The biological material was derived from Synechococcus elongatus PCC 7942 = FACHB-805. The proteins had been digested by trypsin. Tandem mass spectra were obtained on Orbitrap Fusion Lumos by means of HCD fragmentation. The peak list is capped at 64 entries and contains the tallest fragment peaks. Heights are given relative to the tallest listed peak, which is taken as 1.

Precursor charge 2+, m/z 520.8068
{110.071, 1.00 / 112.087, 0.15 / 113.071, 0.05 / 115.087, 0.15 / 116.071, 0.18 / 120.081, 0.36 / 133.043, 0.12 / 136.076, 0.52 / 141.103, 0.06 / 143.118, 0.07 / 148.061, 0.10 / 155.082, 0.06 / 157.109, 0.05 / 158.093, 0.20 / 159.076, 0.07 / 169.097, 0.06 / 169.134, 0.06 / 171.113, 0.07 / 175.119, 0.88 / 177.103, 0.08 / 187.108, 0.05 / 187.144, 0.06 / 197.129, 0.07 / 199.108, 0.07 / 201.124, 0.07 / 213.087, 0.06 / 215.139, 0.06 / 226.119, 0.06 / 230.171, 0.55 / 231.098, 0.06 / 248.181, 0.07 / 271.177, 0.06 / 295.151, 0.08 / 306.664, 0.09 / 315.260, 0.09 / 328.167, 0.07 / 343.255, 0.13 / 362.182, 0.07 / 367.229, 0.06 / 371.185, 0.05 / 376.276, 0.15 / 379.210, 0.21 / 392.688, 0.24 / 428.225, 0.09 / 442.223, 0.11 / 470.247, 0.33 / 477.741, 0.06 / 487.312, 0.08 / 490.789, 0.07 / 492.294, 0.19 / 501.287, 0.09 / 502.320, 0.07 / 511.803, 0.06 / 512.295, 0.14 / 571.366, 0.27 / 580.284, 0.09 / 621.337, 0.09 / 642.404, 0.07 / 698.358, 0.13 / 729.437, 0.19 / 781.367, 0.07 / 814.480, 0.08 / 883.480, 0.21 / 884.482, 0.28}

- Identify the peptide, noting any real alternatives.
  1. (tmt)-ILDASHR, 99%

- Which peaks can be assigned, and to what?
  110.071 is Imm-H | 112.087 is Imm-R-NH3 | 157.109 is y1-H2O | 158.093 is y1-NH3 | 175.119 is y1 | 230.171 is cleaved tag | 295.151 is y2-NH3 | 315.260 is a1 | 343.255 is b1 | 470.247 is y4 | 511.803 is precursor-H2O^2+ | 512.295 is precursor-NH3^2+ | 571.366 is b3 | 642.404 is b4 | 698.358 is y6 | 729.437 is b5

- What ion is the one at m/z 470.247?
  m/z 470.247 is y4: the last 4 residues (ASHR), charge 1+.

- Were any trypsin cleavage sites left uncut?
  It has none.

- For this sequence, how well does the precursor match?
  That is an error of +1.3 ppm, since the calculated m/z is 520.8061.

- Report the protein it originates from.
  Glyceraldehyde-3-phosphate dehydrogenase (gap2, Q9R6W2), residues 190 to 196; number of other genes with the same peptide: 1.